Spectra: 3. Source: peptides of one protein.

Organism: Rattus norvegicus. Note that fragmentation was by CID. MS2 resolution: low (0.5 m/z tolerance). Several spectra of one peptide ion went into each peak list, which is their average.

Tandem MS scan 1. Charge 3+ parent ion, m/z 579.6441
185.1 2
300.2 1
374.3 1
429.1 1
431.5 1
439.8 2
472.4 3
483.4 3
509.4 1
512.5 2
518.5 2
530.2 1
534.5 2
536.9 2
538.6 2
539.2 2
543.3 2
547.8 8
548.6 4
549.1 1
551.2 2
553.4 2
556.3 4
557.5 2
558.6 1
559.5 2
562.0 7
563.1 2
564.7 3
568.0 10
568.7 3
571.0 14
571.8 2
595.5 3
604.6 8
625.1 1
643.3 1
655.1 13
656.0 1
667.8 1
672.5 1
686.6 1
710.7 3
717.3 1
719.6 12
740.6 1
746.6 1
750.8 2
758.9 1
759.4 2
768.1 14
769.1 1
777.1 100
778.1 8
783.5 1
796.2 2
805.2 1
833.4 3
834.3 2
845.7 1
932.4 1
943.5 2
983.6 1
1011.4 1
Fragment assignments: y(8) 2+ = 483.4; y(13) 3+ = 518.5; y(9) 2+ = 547.8; y(14) 3+ = 556.3; y(10) 2+ = 604.6; y(11) 2+ = 655.1; y(12) 2+ = 719.6; y(13)-H2O 2+ = 768.1; y(13) 2+ = 777.1; b(14) 2+ = 796.2
Shortlist:
1. ALDETLENQKPTLHK - 99%

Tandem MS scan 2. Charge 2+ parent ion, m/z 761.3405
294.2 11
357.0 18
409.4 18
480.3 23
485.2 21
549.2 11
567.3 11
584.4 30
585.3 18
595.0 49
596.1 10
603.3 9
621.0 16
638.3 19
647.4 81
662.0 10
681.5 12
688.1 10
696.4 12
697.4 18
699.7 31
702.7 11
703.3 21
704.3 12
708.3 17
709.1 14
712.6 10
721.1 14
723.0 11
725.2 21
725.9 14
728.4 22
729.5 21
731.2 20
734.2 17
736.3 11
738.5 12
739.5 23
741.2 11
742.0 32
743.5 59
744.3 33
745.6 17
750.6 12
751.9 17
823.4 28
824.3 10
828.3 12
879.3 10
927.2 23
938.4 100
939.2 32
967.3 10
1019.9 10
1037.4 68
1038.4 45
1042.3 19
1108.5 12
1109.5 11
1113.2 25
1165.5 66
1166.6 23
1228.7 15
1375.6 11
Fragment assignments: y(2) = 294.2; b(3) = 357.0; y(3) = 409.4; y(4) = 480.3; b(5) = 485.2; b(6)-NH3 = 567.3; b(6) = 584.4; y(5) = 595.0; y(5) isotope = 596.1; y(12) 2+ = 647.4; y(6) = 708.3; y(7) = 823.4; y(7) isotope = 824.3; y(8) = 938.4; y(9) = 1037.4; y(9) isotope = 1038.4; b(10) = 1042.3; y(10) = 1108.5; y(11) = 1165.5; y(11) isotope = 1166.6; b(12) = 1228.7; b(13) = 1375.6
Shortlist:
1. DLQGAVDDLDADM[Oxidation]K - 99%

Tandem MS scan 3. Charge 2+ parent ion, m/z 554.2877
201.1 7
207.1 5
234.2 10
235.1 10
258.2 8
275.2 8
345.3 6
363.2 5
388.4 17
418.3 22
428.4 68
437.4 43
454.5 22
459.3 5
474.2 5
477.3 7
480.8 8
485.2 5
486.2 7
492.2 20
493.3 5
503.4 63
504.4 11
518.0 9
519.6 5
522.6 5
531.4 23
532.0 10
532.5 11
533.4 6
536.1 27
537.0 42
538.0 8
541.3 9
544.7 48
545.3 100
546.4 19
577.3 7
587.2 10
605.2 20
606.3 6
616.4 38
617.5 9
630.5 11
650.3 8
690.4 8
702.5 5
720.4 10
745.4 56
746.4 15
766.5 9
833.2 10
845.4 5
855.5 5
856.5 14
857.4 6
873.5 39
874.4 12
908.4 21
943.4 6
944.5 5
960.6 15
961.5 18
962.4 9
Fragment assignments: a(2) = 207.1; b(2) = 235.1; y(2)-NH3 = 258.2; y(2) = 275.2; b(3)-H2O = 345.3; b(3) = 363.2; y(3) = 388.4; y(7)-H2O 2+ = 428.4; y(7) 2+ = 437.4; b(4)-H2O = 474.2; y(8) 2+ = 480.8; y(4)-NH3 = 486.2; b(4) = 492.2; b(4) isotope = 493.3; y(4) = 503.4; y(4) isotope = 504.4; p-H2O 2+ = 545.3; a(5) = 577.3; b(5) = 605.2; b(5) isotope = 606.3; y(5) = 616.4; y(5) isotope = 617.5; b(6) = 720.4; y(6) = 745.4; y(6) isotope = 746.4; y(7)-H2O = 855.5; y(7)-NH3 = 856.5; y(7)-NH3 isotope = 857.4; y(7) = 873.5; y(7) isotope = 874.4; y(8) = 960.6; b(8) = 961.5; b(8) isotope = 962.4
Shortlist:
1. FSQEIDIQK - 99%

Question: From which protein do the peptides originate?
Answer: Utrophin (Utrn, G3V7L1).